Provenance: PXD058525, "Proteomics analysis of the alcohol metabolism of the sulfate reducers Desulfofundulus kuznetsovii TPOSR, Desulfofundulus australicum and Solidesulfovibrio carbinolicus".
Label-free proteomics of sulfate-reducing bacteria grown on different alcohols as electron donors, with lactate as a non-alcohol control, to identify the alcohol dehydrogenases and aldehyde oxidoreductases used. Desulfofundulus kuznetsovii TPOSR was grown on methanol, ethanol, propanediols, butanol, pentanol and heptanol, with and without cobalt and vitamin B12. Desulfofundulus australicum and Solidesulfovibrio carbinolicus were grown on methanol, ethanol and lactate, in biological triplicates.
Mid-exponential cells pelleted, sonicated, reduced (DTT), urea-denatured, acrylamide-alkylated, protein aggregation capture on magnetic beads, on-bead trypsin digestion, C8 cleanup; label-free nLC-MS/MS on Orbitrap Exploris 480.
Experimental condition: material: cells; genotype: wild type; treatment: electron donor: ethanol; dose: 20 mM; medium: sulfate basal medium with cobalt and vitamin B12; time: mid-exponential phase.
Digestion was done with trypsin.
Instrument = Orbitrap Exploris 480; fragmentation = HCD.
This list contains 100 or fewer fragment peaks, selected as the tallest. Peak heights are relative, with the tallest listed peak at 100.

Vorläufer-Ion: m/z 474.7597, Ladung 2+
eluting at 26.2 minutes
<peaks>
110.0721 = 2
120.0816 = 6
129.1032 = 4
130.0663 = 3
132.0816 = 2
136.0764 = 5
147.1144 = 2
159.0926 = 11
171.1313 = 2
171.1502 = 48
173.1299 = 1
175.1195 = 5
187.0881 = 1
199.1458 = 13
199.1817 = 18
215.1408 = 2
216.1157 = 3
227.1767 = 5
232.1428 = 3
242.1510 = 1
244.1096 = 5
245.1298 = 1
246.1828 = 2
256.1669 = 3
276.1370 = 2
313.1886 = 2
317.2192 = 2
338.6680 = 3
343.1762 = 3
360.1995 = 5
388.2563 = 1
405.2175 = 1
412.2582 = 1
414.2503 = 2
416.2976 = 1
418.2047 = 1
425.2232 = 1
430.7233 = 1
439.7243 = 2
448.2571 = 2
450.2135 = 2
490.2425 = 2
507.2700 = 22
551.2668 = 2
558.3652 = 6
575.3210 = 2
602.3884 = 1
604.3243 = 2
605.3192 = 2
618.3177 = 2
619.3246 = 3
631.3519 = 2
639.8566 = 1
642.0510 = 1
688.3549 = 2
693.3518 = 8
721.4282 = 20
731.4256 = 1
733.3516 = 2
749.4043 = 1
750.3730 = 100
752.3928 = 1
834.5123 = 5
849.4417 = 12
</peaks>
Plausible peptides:
1. VVGWFQGR: 0.99
Chemical formula: C45H65N13O10; Calculated mass: 947.4977 Da; Mass error: +7.5 ppm; Bond coverage: 7 of 7; Neutral mass: 947.505 Da; Order not shown by the fragments: none
Annotation: 175.12 = y1, 232.14 = y2, 360.20 = y3, 507.27 = y4, 693.35 = y5, 750.37 = y6, 849.44 = y7, 425.22 = y7++, 199.15 = b2, 256.17 = b3, 343.18 = y3-NH3, 490.24 = y4-NH3, 338.67 = y5-NH3++, 733.35 = y6-NH3, 171.15 = a2, 216.12 = GW-CO internal, 244.11 = GW internal, 276.14 = FQ internal, 120.08 = Imm-F, 159.09 = Imm-W